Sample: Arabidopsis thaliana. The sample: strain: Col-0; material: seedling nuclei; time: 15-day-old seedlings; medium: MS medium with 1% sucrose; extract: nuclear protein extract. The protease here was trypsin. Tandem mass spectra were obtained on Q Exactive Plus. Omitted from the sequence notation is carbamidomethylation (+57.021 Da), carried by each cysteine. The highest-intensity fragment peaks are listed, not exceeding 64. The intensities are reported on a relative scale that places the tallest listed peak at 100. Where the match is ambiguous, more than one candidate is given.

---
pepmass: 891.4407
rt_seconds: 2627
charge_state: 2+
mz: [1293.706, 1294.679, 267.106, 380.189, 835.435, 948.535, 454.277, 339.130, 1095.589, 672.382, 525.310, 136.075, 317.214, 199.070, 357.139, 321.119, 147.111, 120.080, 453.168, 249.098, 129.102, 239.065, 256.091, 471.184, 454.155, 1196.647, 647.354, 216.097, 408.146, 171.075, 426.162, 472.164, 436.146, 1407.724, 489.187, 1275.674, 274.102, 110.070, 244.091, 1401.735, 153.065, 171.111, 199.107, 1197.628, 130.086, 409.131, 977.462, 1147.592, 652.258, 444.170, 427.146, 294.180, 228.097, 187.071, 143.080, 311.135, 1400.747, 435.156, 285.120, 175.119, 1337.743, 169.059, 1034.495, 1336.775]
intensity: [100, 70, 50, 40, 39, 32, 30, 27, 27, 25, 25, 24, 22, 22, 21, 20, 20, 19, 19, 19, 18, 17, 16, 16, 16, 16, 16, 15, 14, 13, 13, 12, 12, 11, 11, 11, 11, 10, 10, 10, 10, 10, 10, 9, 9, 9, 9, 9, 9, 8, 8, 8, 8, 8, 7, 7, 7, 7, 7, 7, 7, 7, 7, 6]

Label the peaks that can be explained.
147.11: y1 | 317.21: y3 | 454.28: y4 | 525.31: y5 | 672.38: y6 | 835.44: y7 | 948.54: y8 | 1095.59: y9 | 1196.65: y10 | 1293.71: y11 | 647.35: y11^2 | 1407.72: y12 | 187.07: b2 | 274.10: b3 | 489.19: b5 | 129.10: y1-18 | 130.09: y1-17 | 1275.67: y11-18 | 169.06: b2-18 | 256.09: b3-18 | 357.14: b4-18 | 471.18: b5-18 | 472.16: b5-17 | 171.11: int. GL | 199.11: int. PT | 216.10: int. TN | 311.14: int. YF | 110.07: imm(H) | 120.08: imm(F) | 136.08: imm(Y)

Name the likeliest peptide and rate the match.
EGSTNPTFLYFAHGLK
Est. probability: 0.90
Alternatives: n/a

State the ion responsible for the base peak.
m/z 1293.706 is identified as y11, representing the last 11 residues (PTFLYFAHGLK), charge 1+.

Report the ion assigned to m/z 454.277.
It is y4 at m/z 454.277: the last 4 residues (HGLK), charge 1+.

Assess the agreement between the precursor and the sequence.
Calc. m/z 891.4465, error -6.5 ppm.

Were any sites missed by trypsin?
The peptide contains none.